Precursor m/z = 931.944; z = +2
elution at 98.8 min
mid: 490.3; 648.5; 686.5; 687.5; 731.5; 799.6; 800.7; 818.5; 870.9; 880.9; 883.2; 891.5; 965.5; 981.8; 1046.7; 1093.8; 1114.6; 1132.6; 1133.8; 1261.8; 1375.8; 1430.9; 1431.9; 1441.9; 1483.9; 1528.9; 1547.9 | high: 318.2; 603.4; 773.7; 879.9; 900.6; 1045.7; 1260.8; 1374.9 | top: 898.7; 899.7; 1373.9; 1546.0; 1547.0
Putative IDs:
1. LRTAEDLVM[Oxidation]SQLGDPDS (prob. 99%)
PTMs: oxidation on M9
Chemical formula: C76H127N21O31S
Calculated monoisotopic mass: 1861.8728 Da
Bonds covered: 10 of 16
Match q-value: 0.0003
Organism: Haloferax volcanii
Measured neutral mass: 1861.873 Da
Interpreted peaks: 318.2 (y3); 490.3 (y5); 603.4 (y6); 731.5 (y7); 818.5 (y8); 965.5 (y9); 686.5 (b6); 799.6 (b7); 898.7 (b8); 1045.7 (b9); 1132.6 (b10); 1260.8 (b11); 1373.9 (b12); 1430.9 (b13); 1546.0 (b14); 773.7 (b14^2); 879.9 (b16^2); 1114.6 (b10-18); 1528.9 (b14-17); 800.7 (b7 13C); 899.7 (b8 13C); 1046.7 (b9 13C); 1133.8 (b10 13C); 1261.8 (b11 13C); 1374.9 (b12 13C); 1431.9 (b13 13C); 1547.0 (b14 13C)

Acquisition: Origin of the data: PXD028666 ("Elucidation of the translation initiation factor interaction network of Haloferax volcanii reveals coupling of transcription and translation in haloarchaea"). Sampled organism(s): Haloferax volcanii. Sample details: material: cytoplasmic extract, nickel affinity eluate; extract: His6-tag co-affinity isolation, tryptic digest. The peptides come from proteins digested with trypsin. Precursors were fragmented using CID; instrument: LTQ Orbitrap Velos. Fragment tolerance: 0.5 m/z.